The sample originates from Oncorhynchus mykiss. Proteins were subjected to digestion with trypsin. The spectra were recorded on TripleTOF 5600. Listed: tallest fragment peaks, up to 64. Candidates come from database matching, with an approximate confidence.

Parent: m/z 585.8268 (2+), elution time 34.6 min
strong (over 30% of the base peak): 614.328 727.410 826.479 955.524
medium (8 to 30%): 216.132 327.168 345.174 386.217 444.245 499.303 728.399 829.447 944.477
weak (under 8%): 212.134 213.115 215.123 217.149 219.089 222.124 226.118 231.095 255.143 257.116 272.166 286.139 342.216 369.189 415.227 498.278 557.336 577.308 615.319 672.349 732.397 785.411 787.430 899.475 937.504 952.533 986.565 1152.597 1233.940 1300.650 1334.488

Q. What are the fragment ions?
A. {"386.217": "y3 +NPR", "499.303": "y4 +I", "614.328": "y5 +D", "727.410": "y6 +L", "826.479": "y7 +V", "955.524": "y8 +E", "216.132": "b2 +SK", "345.174": "b3 +E", "444.245": "b4 +V", "557.336": "b5 +L", "672.349": "b6 +D", "899.475": "b8 +IN", "255.143": "y2-NH3", "369.189": "y3-NH3", "937.504": "y8-H2O", "327.168": "b3-H2O", "577.308": "precursor-NH3++"}

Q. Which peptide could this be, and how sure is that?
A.
1. SKEVLDINPR | very high, 99%

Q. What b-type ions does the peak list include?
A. b2, b3, b4, b5, b6 and b8.